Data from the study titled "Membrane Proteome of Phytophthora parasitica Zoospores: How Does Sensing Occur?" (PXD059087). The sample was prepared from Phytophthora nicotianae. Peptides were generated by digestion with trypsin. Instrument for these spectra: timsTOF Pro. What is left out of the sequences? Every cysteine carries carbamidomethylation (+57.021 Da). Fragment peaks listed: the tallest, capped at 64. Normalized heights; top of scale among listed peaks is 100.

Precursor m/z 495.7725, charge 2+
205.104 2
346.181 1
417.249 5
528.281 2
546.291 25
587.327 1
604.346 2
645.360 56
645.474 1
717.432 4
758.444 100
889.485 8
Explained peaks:
| m/z | ion |
|---|---|
| 205.104 | a2 |
| 346.181 | b3 |
| 417.249 | y3 |
| 528.281 | y4-H2O |
| 546.291 | y4 |
| 645.360 | y5 |
| 758.444 | y6 |
| 889.485 | y7 |
Putative peptide: TMLVELER
ID confidence: confident, 99%
Next best: -
Chemical formula: C42H75N11O14S | Calculated monoisotopic mass: 989.5216 Da | Bonds covered: 5 of 7 | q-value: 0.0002 | Observed mass: 989.530 Da | Order taken from the database: L6-R8